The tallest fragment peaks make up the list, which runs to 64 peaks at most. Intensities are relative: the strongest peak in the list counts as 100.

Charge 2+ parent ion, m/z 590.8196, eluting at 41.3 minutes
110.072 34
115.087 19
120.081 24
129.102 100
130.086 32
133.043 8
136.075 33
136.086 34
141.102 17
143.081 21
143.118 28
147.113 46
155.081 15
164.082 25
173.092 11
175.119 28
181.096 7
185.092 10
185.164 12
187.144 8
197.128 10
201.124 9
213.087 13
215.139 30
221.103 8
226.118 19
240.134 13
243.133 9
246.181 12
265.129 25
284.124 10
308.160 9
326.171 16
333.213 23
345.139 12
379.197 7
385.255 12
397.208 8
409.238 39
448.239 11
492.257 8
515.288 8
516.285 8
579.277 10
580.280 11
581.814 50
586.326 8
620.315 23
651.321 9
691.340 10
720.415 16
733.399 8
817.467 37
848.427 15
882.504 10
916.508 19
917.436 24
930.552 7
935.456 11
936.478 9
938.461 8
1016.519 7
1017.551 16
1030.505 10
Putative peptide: [Delta:H(2)C(2)]-HTLNQIDSVK (80%)
Neutral mass: 1179.625 Da
Identified fragments: 147.113 is y1 | 246.181 is y2 | 333.213 is y3 | 448.239 is y4 | 916.508 is y8 | 1017.551 is y9 | 164.082 is b1 | 265.129 is b2 | 492.257 is b4 | 620.315 is b5 | 733.399 is b6 | 848.427 is b7 | 935.456 is b8 | 129.102 is y1-H2O | 130.086 is y1-NH3 | 1016.519 is b9-H2O | 136.086 is a1 | 581.814 is p-H2O²⁺ | 110.072 is H immonium

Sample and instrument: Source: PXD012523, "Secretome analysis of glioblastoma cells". Sampled organism(s): Homo sapiens. Sample details: strain: LN308 glioblastoma cell line; material: conditioned medium (secretome); medium: serum-free DMEM; extract: ethanol-precipitated proteins, tryptic digest. The protein sample was treated with trypsin for digestion. Instrument = Q Exactive; fragmentation = HCD.